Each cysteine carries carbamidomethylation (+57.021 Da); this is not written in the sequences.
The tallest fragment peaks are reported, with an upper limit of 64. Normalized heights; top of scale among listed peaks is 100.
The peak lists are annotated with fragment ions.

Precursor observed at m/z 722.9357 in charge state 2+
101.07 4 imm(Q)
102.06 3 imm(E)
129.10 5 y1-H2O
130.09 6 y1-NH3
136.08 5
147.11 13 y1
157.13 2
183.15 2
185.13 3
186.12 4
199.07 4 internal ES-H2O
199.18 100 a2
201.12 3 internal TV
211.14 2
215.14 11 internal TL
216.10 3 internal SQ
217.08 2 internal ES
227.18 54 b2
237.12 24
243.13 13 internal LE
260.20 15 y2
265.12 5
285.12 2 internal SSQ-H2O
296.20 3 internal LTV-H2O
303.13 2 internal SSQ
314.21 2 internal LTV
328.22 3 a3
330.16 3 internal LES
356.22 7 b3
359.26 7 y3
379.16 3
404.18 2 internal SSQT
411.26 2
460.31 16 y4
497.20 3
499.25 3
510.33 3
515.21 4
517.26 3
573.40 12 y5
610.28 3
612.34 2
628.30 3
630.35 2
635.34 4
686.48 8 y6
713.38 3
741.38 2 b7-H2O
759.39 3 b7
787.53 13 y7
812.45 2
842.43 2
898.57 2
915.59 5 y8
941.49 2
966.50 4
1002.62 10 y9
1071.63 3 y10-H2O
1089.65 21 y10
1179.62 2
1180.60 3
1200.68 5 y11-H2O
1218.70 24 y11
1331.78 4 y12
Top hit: ILESSQTLLTVLK 99%
PTMs: none | Elemental formula: C65H117N15O21 | Calculated monoisotopic mass: 1443.8548 Da | Precursor mass error: +1.4 ppm | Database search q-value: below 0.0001 | From protein: Microtubule nucleation factor SSNA1 (SSNA1, Q9XF62) | Residues: 85-97 | Species: Chlamydomonas reinhardtii | Neutral mass: 1443.857 Da | Order not fixed by the main ion series: none

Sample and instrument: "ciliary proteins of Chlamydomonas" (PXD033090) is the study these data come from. Organism of origin: Chlamydomonas reinhardtii. Experimental condition: strain: 21gr (CC-1690, mt+); genotype: wild type; material: cilia. The digest was prepared with trypsin. Acquisition: HCD on Q Exactive HF.